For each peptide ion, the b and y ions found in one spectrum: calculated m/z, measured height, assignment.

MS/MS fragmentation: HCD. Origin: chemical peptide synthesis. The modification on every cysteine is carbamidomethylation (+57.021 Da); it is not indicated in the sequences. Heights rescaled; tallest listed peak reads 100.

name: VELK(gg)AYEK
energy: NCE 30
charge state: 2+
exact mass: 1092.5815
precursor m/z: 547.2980
  Peak m/z  INTENSITY Annotation
    147.11         17         y1
    229.12         77         b2
    276.16          9         y2
    342.20          4         b3
    376.70          2      y5 2+
    433.24         31      y6 2+
    439.22         15         y3
    497.76          5      y7 2+
    510.26         38         y4
    584.34          4         b4
    655.38          3         b5
    752.39         47         y5
    818.44          3         b6
    865.48        100         y6
    947.48          2         b7
    994.52         39         y7

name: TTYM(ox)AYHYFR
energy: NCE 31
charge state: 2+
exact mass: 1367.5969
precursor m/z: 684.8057
  Peak m/z  INTENSITY Annotation
    175.12         18         y1
    203.10         44         b2
    322.19         29         y2
    366.17         15         b3
    393.19          6      y5 2+
    428.71         10      y6 2+
    485.25         55         y3
    502.23         35      y7 2+
    513.20          9         b4
    583.76         69      y8 2+
    622.31         97         y4
    634.28         21      y9 2+
    747.30          2         b6
    785.37         67         y5
    856.41        100         y6
    884.36          4         b7
   1003.45         29         y7
   1047.42          2         b8
   1166.51         23         y8
   1194.49          1         b9
   1267.56          1         y9

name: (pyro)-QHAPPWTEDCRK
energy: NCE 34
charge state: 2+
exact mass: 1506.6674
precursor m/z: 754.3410
  Peak m/z  INTENSITY Annotation
    147.11          6         y1
    249.10         78         b2
    320.14         58         b3
    417.19         11         b4
    463.24         76         y3
    497.72          7      y7 2+
    546.25         29      y8 2+
    578.27         18         y4
    594.78        100      y9 2+
    630.30          3     y10 2+
    707.31          9         y5
    808.36         22         y6
    994.44         13         y7
   1091.49         39         y8
   1188.55         41         y9
   1259.58          7        y10

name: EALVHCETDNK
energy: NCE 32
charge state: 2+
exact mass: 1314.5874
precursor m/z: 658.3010
  Peak m/z  INTENSITY Annotation
    147.11         44         y1
    201.09         58         b2
    261.16         70         y2
    314.17         58         b3
    376.18          9         y3
    413.24          7         b4
    452.18         53      y7 2+
    470.71          2      b8 2+
    477.23         14         y4
    501.72         21      y8 2+
    550.30         17         b5
    558.26         25      y9 2+
    593.78         13     y10 2+
    606.27         12         y5
    710.33          8         b6
    766.30         52         y6
    839.37         13         b7
    903.36        100         y7
    940.42          5         b8
   1002.43         32         y8
   1055.45         27         b9
   1115.52          9         y9
   1186.55          3        y10

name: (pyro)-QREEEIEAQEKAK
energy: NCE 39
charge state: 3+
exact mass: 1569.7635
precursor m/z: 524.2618
  Peak m/z  INTENSITY Annotation
    147.11          5         y1
    218.15          9         y2
    268.14          5         b2
    337.70          3      y6 2+
    346.24         10         y3
    397.18          5         b3
    475.29         11         y4
    526.23         29         b4
    603.35          8         y5
    655.27        100         b5
    674.38         21         y6
    712.84          1     b12 2+
    768.35         23         b6
    803.43         13         y7
    897.39         14         b7
    968.43          3         b8
   1096.49          1         b9